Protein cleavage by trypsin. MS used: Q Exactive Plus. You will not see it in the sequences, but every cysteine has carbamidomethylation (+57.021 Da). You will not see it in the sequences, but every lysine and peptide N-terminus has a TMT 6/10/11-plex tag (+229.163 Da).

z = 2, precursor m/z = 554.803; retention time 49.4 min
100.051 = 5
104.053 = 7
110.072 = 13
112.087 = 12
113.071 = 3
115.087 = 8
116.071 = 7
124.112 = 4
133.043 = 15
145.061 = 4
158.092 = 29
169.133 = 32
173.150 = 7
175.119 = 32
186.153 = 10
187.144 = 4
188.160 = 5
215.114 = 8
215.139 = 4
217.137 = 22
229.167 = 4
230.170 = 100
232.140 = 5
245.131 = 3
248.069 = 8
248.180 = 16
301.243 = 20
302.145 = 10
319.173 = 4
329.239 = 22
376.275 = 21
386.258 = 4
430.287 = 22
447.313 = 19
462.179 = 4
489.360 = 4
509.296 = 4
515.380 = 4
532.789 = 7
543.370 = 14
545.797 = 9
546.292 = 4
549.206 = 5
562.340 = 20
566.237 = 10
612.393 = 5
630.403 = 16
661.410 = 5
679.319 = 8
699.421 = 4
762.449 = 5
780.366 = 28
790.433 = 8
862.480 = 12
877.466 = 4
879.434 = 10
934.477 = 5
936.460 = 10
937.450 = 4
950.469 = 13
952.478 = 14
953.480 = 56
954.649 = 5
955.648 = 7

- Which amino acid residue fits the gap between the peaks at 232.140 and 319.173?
  Between the peaks lies a gap of 87.033, matching serine (S), for which the residue mass is 87.032.

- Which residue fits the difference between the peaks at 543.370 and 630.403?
  Measured gap 87.033 versus residue mass 87.032: a match to serine (S).

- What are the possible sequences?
  VTISCSGR 0.99

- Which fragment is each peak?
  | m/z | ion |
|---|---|
| 230.170 | whole tag |
| 175.119 | y_1 |
| 158.092 | y_1-17 |
| 780.366 | y_7 |
| 430.287 | b_2 |
| 329.239 | b_1 |
| 301.243 | a_1 |
| 630.403 | b_4 |
| 133.043 | imm C(cam) |
| 543.370 | b_3 |
| 112.087 | imm R-17 |
| 302.145 | y_3-17 |
| 566.237 | y_5 |
| 545.797 | p-18^2+ |
| 215.114 | y_2-17 |
| 679.319 | y_6 |
| 790.433 | b_5 |
| 549.206 | y_5-17 |
| 232.140 | y_2 |
| 612.393 | b_4-18 |
| 515.380 | a_3 |
| 546.292 | p-17^2+ |
| 319.173 | y_3 |
| 877.466 | b_6 |
| 462.179 | y_4-17 |

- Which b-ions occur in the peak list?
  b1, b2, b3, b4, b5 and b6.

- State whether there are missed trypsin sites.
  No.